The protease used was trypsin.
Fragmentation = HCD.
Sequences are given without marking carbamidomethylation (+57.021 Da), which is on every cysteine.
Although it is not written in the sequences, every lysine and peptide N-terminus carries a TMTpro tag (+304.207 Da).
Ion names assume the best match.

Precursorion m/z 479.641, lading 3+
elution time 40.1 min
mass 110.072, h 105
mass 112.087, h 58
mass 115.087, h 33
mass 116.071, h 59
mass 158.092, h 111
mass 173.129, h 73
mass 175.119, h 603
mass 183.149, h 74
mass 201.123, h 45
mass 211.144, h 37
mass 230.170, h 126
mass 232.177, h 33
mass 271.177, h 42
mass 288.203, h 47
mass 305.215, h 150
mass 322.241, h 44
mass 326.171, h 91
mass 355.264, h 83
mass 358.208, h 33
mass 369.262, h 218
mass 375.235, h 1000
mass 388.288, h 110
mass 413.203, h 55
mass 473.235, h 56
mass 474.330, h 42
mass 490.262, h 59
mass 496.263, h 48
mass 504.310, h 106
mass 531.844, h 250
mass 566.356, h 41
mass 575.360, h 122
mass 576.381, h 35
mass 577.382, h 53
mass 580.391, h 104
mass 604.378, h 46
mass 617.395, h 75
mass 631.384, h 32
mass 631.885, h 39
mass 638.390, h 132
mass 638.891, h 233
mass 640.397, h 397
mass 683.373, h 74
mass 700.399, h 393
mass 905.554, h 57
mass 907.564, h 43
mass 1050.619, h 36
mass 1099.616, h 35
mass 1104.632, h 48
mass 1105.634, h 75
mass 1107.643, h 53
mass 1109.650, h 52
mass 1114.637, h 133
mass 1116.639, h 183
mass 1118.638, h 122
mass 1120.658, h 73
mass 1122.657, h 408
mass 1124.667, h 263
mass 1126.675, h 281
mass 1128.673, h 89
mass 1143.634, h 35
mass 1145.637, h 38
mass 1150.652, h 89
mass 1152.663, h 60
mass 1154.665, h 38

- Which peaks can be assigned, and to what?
  m/z 112.087: immonium R-NH3
m/z 158.092: y1-NH3
m/z 175.119: y1
m/z 271.177: y2-NH3
m/z 288.203: y2
m/z 305.215: whole tag
m/z 326.171: internal PID
m/z 358.208: y3-NH3
m/z 369.262: b1++
m/z 375.235: y3
m/z 413.203: internal PIDS
m/z 473.235: y4-NH3
m/z 474.330: b3++
m/z 490.262: y4
m/z 531.844: b4++
m/z 566.356: b5-H2O++
m/z 575.360: b5++
m/z 683.373: y6-NH3
m/z 700.399: y6

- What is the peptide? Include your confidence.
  {"KPIDSLR": "99%"}